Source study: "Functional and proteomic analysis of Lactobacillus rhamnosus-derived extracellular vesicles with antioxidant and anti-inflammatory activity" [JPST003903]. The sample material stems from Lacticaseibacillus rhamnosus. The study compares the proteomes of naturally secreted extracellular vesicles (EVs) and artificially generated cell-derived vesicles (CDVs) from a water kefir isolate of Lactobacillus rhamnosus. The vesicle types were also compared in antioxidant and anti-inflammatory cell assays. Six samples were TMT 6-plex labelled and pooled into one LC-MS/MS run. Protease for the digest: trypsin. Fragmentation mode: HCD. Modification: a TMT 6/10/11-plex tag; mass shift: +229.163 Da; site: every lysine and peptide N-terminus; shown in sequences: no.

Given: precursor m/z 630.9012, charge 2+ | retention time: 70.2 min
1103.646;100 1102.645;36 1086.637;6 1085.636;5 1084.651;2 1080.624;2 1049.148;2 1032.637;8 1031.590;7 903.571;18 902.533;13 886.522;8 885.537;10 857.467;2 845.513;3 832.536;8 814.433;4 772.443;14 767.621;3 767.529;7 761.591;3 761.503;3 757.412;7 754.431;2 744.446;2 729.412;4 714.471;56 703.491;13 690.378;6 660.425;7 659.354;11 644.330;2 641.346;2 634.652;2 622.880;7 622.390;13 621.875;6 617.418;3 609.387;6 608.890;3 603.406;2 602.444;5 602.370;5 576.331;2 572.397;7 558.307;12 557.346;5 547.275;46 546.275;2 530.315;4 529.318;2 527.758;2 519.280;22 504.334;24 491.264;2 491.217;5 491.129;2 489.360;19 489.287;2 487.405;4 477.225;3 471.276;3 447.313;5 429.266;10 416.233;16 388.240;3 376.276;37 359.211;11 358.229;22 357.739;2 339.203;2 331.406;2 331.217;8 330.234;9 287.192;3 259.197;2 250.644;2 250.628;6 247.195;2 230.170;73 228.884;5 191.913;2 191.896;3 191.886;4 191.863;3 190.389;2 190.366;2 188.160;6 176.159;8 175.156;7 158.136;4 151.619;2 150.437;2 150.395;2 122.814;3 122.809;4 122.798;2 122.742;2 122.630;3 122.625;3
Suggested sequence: QAETILK - 50%; QAETIIK - 50%
Mass alone cannot separate the I and L versions.
Measured neutral mass: 1259.788 Da
Peak labels, assuming the first:
230.170,cleaved tag
330.234,a1
358.229,b1
376.276,y1
429.266,b2
489.360,y2
530.315,a3
558.307,b3
602.444,y3
622.390,precursor-NH3 2+
641.346,b4-H2O
659.354,b4
703.491,y4
744.446,a5
754.431,b5-H2O
772.443,b5
832.536,y5
903.571,y6
Probable second peptide in the scan: EGMPIGAK, 2+, precursor 630.87. Ions: b2 416.233, y2 447.313, y3 504.334, b3 547.275, y4 617.418, b4 644.330, y5 714.471, b5 757.412, b6 814.433, y6 845.513, y7 902.533